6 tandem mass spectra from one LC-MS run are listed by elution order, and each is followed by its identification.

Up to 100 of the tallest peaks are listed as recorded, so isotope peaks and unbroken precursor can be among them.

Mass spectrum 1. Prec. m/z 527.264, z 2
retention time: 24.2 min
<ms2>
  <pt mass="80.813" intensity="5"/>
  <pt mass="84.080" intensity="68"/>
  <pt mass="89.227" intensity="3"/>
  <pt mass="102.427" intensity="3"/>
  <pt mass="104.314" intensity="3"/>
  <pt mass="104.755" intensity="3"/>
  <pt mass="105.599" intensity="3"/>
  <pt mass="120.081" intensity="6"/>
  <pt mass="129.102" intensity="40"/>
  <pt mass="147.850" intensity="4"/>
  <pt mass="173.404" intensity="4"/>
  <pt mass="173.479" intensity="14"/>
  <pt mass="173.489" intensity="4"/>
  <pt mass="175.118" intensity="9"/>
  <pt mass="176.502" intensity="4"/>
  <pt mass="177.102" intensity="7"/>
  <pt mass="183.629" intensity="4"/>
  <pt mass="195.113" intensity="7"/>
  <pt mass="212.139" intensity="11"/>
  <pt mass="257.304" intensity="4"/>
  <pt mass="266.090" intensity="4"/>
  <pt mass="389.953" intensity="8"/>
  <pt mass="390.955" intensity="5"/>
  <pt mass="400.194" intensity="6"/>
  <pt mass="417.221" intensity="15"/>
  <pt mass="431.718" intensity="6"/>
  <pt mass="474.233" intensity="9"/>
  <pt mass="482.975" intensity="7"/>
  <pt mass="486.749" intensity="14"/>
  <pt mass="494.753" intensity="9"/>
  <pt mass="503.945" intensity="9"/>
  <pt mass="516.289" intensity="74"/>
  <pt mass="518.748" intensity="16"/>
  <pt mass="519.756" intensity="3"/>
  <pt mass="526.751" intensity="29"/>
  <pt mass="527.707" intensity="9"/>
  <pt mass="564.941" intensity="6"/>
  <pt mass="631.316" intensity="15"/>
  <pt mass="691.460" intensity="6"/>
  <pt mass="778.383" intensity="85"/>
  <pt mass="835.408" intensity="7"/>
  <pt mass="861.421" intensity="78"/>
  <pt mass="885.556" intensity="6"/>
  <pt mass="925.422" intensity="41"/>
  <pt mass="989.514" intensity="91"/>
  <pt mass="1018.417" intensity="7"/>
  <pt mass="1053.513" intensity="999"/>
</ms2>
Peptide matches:
  KM(+15.99)FDVGGQR 99%
Modified residues: oxidation on M2; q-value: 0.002; Residues whose order the peaks leave open: G6-Q8
Annotation: 1053.51 (precursor), 778.38 (y7), 861.42 (y8-CH4SO), 516.29 (y5), 84.08 (imm. K-NH3), 925.42 (y8), 518.75 (precursor-NH3 2+), 417.22 (y4), 631.32 (y6), 212.14 (b2-CH4SO), 474.23 (b4-CH4SO), 175.12 (y1), 400.19 (y4-NH3), 120.08 (imm. F)

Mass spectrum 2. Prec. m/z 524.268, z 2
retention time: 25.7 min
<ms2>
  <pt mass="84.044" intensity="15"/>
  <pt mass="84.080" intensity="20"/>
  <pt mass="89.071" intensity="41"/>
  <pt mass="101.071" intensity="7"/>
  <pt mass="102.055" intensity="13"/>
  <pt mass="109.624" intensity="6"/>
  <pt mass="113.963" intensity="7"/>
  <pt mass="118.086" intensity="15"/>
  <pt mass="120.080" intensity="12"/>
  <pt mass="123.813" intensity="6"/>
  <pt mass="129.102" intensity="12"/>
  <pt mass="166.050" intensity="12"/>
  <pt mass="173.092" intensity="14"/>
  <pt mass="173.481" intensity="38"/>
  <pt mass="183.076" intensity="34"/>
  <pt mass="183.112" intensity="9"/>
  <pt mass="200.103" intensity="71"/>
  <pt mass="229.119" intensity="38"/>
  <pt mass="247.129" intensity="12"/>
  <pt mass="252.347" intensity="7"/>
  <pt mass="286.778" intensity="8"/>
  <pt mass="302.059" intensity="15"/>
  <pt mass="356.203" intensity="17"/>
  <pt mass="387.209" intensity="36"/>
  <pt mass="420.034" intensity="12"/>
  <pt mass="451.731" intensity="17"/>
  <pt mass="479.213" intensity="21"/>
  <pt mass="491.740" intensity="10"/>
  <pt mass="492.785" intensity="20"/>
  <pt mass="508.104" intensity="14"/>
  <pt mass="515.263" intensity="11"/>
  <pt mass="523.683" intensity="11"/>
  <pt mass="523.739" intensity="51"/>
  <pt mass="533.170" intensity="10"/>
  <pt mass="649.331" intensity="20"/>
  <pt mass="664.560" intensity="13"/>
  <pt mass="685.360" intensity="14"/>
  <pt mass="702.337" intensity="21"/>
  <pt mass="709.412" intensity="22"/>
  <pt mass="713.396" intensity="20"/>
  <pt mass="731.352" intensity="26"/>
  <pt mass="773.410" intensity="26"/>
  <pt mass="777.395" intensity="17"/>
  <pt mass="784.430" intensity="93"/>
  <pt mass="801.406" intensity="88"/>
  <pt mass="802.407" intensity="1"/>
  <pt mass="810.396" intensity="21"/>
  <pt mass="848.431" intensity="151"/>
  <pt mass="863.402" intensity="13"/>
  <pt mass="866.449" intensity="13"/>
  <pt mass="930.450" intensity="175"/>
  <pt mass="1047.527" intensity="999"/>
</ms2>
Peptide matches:
  AQAQRM(+15.99)VEV 99%
Modified residues: oxidation on M6; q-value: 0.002; From protein: Peregrin (BRPF1, P55201); Organism: Homo sapiens; Residues whose order the peaks leave open: A1-Q2, R5-M6
Annotation: 1047.53 (precursor), 930.45 (b8), 848.43 (y7), 784.43 (y7-CH4SO), 801.41 (b7), 200.10 (b2), 229.12 (y2-H2O), 183.08 (b2-NH3), 773.41 (a7), 702.34 (b6), 649.33 (y5), 713.40 (y6-CH4SO), 356.20 (internal AQR), 777.40 (y6), 84.04 (imm. E-H2O), 118.09 (y1), 102.06 (imm. E), 866.45 (b8-CH4SO), 247.13 (y2), 515.26 (precursor-H2O 2+), 101.07 (imm. Q), 802.41 (b7 isotope)

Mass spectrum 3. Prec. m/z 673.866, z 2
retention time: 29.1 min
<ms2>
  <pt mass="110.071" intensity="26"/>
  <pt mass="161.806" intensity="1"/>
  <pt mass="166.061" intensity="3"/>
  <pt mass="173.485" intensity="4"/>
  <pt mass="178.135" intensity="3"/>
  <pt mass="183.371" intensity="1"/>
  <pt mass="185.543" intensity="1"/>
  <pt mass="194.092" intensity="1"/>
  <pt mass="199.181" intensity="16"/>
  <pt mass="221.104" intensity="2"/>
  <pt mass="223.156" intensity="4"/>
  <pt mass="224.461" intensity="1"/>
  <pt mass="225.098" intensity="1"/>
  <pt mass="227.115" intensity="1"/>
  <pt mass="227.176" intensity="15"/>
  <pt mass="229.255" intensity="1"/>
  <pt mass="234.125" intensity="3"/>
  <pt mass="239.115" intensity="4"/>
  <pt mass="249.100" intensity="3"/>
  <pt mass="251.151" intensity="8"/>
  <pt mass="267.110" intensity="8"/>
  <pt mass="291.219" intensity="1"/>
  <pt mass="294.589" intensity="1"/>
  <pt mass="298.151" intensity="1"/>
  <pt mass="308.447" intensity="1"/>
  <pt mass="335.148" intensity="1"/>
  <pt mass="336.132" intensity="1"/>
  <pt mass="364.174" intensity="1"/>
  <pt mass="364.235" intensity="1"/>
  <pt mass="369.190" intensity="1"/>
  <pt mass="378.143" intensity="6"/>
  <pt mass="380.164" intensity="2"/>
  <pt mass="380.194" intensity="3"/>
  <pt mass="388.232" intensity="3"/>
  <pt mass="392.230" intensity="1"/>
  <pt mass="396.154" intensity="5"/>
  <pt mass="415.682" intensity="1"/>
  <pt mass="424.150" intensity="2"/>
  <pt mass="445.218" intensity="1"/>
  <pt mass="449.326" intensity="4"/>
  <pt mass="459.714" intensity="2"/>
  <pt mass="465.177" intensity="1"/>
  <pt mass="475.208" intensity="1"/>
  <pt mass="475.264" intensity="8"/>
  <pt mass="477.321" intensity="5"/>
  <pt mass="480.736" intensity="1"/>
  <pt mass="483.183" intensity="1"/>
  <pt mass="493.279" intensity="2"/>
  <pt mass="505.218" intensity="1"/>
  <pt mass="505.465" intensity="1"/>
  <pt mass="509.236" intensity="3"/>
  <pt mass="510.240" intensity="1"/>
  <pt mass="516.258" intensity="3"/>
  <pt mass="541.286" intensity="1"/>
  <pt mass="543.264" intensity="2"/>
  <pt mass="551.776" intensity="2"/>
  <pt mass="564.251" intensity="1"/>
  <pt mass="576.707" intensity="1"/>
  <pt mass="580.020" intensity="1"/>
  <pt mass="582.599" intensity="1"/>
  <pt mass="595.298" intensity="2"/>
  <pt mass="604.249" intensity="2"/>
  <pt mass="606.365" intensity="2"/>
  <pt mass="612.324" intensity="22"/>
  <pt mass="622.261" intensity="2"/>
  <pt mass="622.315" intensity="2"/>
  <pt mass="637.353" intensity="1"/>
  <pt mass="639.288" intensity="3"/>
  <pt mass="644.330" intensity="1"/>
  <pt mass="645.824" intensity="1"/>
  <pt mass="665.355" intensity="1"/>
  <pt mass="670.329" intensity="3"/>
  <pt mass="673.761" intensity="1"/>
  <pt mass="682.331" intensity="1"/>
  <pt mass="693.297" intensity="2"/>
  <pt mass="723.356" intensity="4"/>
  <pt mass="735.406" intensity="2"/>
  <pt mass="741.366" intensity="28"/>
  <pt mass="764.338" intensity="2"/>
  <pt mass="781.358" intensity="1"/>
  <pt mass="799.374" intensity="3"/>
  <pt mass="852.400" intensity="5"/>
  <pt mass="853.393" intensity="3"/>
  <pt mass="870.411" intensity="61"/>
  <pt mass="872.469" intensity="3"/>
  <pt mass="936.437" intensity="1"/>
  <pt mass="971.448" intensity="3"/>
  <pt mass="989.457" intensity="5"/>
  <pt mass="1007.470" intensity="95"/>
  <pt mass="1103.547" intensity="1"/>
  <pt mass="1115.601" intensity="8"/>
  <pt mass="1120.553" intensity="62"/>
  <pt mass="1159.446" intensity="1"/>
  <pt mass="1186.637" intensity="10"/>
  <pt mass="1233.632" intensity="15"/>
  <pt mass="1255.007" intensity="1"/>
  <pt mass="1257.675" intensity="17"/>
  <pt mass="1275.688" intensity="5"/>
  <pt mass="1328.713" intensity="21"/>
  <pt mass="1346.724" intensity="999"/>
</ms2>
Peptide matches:
  LLLHEEHSRAAA 99%
Modified residues: none; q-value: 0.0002; From protein: Collagen alpha-1(IV) chain (COL4A1, P02462); Organism: Homo sapiens; Residues whose order the peaks leave open: none
Annotation: 1346.72 (precursor), 1007.47 (y9), 1120.55 (y10), 870.41 (y8), 741.37 (y7), 110.07 (imm. H), 612.32 (y6), 1257.68 (b11), 199.18 (a2), 227.18 (b2), 1233.63 (y11), 1186.64 (b10), 1115.60 (b9), 475.26 (y5), 378.14 (internal HEE-H2O), 477.32 (b4), 396.15 (internal HEE), 852.40 (y8-H2O), 989.46 (y9-H2O), 723.36 (y7-H2O), 449.33 (a4), 509.24 (internal LHEE), 380.19 (internal LHE), 388.23 (y4), 872.47 (b7), 735.41 (b6), 606.37 (b5), 551.78 (y10-H2O 2+), 595.30 (y6-NH3), 493.28 (internal LLHE), 364.24 (internal LLH), 298.15 (y6-NH3 2+), 665.36 (precursor-NH3 2+), 483.18 (internal EEHS), 510.24 (internal EHSR)

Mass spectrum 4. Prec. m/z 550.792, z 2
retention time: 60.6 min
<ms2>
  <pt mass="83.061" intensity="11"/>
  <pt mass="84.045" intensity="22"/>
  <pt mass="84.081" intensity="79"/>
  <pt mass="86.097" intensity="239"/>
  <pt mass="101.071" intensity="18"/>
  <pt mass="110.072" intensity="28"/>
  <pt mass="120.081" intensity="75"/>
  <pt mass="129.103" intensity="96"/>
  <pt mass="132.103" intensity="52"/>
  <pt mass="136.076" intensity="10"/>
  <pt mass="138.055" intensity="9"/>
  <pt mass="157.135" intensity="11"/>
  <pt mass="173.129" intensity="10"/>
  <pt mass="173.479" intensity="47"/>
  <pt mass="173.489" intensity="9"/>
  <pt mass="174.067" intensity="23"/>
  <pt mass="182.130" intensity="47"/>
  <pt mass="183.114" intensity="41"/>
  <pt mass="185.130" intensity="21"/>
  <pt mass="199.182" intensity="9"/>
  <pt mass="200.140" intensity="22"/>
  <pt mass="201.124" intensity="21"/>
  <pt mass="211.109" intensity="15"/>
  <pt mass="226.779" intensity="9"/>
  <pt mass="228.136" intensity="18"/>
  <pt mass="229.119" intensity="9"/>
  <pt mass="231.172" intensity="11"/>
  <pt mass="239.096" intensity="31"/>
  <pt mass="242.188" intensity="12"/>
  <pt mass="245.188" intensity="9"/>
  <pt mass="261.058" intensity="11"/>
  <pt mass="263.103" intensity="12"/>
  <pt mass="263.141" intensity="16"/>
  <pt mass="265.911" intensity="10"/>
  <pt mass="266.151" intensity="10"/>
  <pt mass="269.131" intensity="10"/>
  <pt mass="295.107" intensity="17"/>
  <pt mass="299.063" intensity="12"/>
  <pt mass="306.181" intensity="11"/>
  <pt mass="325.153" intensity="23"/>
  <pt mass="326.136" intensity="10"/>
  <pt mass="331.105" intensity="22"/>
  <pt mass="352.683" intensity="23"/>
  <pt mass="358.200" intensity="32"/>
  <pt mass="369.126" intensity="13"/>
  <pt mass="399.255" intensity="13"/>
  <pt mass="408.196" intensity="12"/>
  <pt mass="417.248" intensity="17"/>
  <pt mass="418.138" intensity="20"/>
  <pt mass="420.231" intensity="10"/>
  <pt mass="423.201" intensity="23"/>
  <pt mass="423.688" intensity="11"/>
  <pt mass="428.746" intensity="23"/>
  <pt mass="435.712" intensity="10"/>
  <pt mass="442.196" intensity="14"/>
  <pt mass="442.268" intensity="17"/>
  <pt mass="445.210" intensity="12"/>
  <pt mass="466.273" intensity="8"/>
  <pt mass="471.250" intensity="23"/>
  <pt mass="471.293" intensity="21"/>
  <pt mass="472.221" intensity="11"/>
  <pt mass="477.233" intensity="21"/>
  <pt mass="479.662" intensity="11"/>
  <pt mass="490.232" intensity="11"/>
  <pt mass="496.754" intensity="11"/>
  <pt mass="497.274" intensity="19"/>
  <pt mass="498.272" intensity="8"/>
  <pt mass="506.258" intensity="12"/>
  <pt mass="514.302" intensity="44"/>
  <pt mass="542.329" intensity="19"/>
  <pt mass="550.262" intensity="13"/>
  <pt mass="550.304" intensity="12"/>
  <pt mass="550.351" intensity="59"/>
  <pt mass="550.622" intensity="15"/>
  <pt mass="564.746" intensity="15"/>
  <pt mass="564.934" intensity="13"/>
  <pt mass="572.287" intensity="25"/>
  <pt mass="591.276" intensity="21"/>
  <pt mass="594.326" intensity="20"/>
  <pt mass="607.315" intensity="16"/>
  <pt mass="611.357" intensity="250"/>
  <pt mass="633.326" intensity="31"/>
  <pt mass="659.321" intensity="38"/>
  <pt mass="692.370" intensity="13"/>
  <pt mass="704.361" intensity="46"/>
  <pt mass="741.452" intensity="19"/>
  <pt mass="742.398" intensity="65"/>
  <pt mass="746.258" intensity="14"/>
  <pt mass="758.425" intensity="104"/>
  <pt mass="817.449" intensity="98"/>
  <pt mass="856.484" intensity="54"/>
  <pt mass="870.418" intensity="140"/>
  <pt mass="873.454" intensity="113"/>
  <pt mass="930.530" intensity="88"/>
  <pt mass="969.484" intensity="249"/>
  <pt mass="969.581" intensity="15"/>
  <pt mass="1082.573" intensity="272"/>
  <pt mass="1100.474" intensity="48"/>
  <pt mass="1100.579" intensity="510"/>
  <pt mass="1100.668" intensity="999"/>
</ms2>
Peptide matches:
  QVDFPPREI 99%
Modified residues: none; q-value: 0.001; From protein: Cytoplasmic dynein 1 intermediate chain 2 (DYNC1I2, Q13409); Organism: Homo sapiens; Residues whose order the peaks leave open: Q1-V2, R7-E8
Annotation: 1100.58 (precursor), 611.36 (y5), 969.48 (b8), 86.10 (imm. L/I), 873.45 (y7), 758.43 (y6), 120.08 (imm. F), 132.10 (y1), 514.30 (y4), 325.15 (b3-H2O), 84.05 (imm. E-H2O), 200.14 (a2), 594.33 (y5-NH3), 497.27 (y4-NH3), 101.07 (a1), 228.14 (b2), 417.25 (y3), 211.11 (b2-NH3), 472.22 (b4-H2O), 490.23 (b4), 306.18 (y5 2+), 326.14 (b3-NH3)

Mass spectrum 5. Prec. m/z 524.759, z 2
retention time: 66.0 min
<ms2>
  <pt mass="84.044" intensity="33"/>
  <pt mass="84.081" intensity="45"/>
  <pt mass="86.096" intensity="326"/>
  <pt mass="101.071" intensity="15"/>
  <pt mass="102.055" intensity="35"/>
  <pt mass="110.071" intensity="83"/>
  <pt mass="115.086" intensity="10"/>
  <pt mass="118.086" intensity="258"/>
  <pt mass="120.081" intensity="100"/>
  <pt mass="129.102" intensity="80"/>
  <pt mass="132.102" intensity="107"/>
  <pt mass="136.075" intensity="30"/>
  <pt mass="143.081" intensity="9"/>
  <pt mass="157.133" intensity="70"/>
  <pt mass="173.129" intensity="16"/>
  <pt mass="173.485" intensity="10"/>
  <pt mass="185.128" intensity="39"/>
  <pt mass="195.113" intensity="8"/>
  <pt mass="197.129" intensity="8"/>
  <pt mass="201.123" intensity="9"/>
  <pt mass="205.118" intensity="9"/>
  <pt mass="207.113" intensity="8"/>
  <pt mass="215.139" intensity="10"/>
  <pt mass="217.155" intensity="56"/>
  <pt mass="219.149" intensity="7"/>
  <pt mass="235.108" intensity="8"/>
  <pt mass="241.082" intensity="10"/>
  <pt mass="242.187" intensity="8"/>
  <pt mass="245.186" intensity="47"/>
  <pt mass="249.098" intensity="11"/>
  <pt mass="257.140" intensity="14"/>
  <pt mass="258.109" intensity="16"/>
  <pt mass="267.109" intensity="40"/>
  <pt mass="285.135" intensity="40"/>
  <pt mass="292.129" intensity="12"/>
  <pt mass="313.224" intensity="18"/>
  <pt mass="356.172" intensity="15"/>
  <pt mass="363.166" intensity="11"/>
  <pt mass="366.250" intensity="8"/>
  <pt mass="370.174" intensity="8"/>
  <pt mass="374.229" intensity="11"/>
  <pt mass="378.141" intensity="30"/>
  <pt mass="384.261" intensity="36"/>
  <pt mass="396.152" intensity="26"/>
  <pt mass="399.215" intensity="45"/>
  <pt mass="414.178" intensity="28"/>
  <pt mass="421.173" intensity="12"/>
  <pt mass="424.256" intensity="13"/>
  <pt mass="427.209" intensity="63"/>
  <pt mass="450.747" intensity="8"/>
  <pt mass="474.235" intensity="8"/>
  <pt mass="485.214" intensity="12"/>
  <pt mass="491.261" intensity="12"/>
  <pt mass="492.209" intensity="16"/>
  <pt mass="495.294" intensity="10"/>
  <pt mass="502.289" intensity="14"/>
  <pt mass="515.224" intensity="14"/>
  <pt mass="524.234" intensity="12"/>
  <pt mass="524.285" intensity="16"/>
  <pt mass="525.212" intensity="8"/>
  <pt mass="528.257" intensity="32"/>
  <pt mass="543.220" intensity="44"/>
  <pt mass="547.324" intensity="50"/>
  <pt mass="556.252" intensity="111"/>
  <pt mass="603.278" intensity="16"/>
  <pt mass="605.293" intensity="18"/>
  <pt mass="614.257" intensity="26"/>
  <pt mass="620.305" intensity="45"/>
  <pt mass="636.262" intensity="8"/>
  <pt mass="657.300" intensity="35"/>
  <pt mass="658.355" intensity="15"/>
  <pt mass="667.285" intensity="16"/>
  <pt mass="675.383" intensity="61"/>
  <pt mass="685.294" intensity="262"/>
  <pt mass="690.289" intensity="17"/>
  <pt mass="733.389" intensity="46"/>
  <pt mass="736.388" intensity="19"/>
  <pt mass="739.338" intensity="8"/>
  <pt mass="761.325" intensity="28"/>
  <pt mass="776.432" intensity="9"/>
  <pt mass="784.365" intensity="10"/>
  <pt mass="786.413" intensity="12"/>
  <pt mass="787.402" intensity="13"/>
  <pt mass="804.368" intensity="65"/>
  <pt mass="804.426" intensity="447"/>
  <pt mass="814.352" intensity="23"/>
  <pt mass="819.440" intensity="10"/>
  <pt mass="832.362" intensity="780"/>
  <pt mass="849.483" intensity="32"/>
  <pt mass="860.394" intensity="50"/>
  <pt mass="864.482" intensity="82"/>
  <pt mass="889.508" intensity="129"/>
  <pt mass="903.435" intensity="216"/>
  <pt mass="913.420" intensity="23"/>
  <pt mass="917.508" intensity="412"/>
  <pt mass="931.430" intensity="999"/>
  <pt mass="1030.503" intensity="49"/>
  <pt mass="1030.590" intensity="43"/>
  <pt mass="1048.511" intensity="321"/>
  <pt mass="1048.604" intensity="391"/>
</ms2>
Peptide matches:
  AAFHEEFVV 99%
Modified residues: none; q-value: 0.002; From protein: RNA-binding protein FXR1 (FXR1, P51114); Organism: Homo sapiens; Residues whose order the peaks leave open: F3-H4
Annotation: 931.43 (b8), 832.36 (b7), 1048.51 (precursor), 685.29 (b6), 118.09 (y1), 903.44 (a8), 556.25 (b5), 120.08 (imm. F), 110.07 (imm. H), 804.37 (a7), 427.21 (b4), 217.16 (y2), 399.22 (a4), 543.22 (internal FHEE), 267.11 (internal HE), 285.14 (internal FH), 657.30 (a6), 102.06 (imm. E), 84.04 (imm. E-H2O), 528.26 (a5), 378.14 (internal HEE-H2O), 414.18 (internal FHE), 396.15 (internal HEE), 814.35 (b7-H2O), 913.42 (b8-H2O), 667.29 (b6-H2O), 356.17 (internal AFH), 257.14 (internal FH-CO), 485.21 (internal AFHE), 249.10 (internal HE-H2O), 115.09 (a2), 143.08 (b2)
Further peaks fit a co-eluting peptide: ALKAYQELL/2 at m/z 524.81, with 132.10 (y1), 185.13 (b2), 245.19 (y2), 313.22 (b3), 374.23 (y3), 384.26 (b4), 502.29 (y4), 547.32 (b5), 675.38 (b6), 736.39 (y6), 804.43 (b7), 864.48 (y7), 917.51 (b8)

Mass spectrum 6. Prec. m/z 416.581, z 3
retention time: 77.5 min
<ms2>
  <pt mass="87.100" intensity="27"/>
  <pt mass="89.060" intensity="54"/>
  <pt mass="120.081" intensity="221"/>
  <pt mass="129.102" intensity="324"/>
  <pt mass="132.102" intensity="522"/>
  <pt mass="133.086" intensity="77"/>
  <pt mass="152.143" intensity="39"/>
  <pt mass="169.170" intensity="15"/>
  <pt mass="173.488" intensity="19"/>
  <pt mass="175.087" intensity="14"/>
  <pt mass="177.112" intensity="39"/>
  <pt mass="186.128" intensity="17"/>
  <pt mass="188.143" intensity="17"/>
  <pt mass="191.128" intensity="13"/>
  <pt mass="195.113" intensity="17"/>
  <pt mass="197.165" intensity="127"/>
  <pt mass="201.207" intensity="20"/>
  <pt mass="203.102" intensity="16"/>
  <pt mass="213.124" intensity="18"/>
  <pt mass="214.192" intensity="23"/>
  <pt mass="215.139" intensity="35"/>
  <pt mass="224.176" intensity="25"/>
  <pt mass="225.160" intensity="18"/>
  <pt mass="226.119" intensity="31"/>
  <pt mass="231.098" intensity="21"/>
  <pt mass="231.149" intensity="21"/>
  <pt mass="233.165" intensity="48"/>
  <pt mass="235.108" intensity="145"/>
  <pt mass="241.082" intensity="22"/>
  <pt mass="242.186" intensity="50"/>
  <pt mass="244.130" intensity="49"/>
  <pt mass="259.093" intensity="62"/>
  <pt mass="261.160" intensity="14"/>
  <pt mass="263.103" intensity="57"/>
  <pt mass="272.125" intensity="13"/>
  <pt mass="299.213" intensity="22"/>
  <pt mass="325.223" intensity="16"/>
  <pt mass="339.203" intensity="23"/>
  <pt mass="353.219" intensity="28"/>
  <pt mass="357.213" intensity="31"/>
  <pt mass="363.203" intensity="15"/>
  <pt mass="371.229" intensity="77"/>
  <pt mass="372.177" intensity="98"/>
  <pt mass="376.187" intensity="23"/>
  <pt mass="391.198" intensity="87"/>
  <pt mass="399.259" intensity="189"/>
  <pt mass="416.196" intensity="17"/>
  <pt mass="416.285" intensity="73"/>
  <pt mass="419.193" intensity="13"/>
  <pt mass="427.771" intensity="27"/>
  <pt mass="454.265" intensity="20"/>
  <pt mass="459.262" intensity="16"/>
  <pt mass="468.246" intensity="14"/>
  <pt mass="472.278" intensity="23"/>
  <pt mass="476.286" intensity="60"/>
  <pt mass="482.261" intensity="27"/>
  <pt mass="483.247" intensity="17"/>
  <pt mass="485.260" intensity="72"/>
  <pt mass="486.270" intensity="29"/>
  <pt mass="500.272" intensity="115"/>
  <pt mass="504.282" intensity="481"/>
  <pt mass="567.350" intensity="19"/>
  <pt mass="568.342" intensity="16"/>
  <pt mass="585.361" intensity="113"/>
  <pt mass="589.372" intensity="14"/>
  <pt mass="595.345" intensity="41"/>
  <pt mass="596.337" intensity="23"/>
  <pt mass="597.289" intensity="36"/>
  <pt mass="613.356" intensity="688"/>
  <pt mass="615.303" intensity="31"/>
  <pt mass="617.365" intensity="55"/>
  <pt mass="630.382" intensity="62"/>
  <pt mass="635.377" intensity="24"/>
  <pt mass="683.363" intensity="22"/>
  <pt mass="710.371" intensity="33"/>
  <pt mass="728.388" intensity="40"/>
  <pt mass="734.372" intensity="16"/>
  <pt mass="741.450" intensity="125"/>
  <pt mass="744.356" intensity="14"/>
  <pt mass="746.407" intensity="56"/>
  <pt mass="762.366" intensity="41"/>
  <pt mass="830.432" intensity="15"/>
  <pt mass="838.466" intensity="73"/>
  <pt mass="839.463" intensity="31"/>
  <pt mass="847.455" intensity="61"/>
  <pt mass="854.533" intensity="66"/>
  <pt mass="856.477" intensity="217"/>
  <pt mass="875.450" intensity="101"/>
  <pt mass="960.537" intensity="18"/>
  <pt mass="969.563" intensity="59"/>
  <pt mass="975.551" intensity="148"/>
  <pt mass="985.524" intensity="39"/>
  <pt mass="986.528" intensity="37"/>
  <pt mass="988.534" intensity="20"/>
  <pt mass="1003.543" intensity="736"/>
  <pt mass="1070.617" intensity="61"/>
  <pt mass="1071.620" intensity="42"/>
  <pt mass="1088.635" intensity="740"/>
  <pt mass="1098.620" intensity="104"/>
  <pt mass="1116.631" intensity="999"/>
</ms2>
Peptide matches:
  KIEEIKDFLL 99%
Modified residues: none; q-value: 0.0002; From protein: Large ribosomal subunit protein eL38 (RPL38, P63173); Organism: Homo sapiens; Residues whose order the peaks leave open: K1-I2
Annotation: 1116.63 (b9), 1088.64 (a9), 1003.54 (b8), 613.36 (b5), 132.10 (y1), 504.28 (internal IKDF), 120.08 (imm. F), 856.48 (b7), 975.55 (a8), 235.11 (internal DF-CO), 741.45 (b6), 500.27 (b4), 585.36 (a5), 1098.62 (b9-H2O), 372.18 (internal IEE), 391.20 (internal KDF), 371.23 (b3), 838.47 (b7-H2O), 485.26 (internal IEEI), 259.09 (internal EE), 263.10 (internal DF), 617.37 (y5-H2O), 242.19 (b2), 244.13 (internal KD), 233.17 (internal FL-CO), 595.35 (b5-H2O), 177.11 (b3-H2O 2+), 357.21 (internal IKD), 839.46 (b7-H2O isotope), 353.22 (b3-H2O), 482.26 (b4-H2O), 224.18 (b2-H2O), 635.38 (y5), 472.28 (a4), 214.19 (a2), 376.19 (internal DFL), 241.08 (internal EE-H2O), 231.10 (internal EE-CO), 988.53 (y8-H2O), 225.16 (b2-NH3), 483.25 (b4-NH3), 261.16 (internal FL)

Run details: Species of origin: Homo sapiens. Experimental condition: run type: fraction series; strain: SK-N-MC expressing HLA-A*02:01; material: cells; health: Ewing sarcoma; treatment: untreated; extract: HLA class I peptides (bb7.2 immunoprecipitation); fraction: 4. Proteolytic digestion was not part of the sample preparation. The instrument in this experiment was Orbitrap Fusion.